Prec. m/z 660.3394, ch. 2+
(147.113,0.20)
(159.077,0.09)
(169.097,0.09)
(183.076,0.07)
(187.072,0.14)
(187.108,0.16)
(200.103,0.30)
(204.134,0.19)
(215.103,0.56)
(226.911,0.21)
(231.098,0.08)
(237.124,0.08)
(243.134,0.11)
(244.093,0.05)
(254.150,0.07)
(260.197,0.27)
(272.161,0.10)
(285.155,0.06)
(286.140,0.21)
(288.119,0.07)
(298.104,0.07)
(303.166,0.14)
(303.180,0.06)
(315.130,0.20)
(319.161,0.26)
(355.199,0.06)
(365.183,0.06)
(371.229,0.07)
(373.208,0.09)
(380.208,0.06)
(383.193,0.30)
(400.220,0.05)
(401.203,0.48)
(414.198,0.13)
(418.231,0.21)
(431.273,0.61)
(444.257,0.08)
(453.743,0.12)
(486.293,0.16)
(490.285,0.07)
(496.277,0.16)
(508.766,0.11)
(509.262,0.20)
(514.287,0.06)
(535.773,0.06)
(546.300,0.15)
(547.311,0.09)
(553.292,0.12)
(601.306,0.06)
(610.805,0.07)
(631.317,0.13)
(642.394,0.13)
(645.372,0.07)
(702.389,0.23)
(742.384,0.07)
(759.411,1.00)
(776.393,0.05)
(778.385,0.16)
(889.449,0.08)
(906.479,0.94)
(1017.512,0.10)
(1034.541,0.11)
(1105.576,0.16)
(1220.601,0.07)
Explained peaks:
- 147.113: y1
- 159.077: int DA-28
- 187.072: int DA
- 187.108: a2
- 200.103: int AQ
- 215.103: b2
- 244.093: int DQ
- 286.140: b3
- 315.130: int DAQ
- 380.208: y7(2+)
- 414.198: b4
- 431.273: y3
- 453.743: y8(2+)
- 508.766: y9-18(2+)
- 509.262: y9-17(2+)
- 546.300: y4
- 553.292: y10(2+)
- 610.805: y11(2+)
- 645.372: y5
- 702.389: y6
- 742.384: y7-17
- 759.411: y7
- 889.449: y8-17
- 906.479: y8
- 1017.512: y9-17
- 1034.541: y9
- 1105.576: y10
- 1220.601: y11
Candidate: VDAQFGGVDQRK
Estimated confidence: 99%
Theoretical neutral mass: 1318.6630 Da
Precursor error: +1.0 ppm
Share of listed intensity explained: 59%
Bond coverage: 10 of 11
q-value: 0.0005
Order not fixed by the main ion series: Q10-R11

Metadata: Proteolysis was carried out with trypsin. Instrument: Orbitrap Exploris 480, HCD.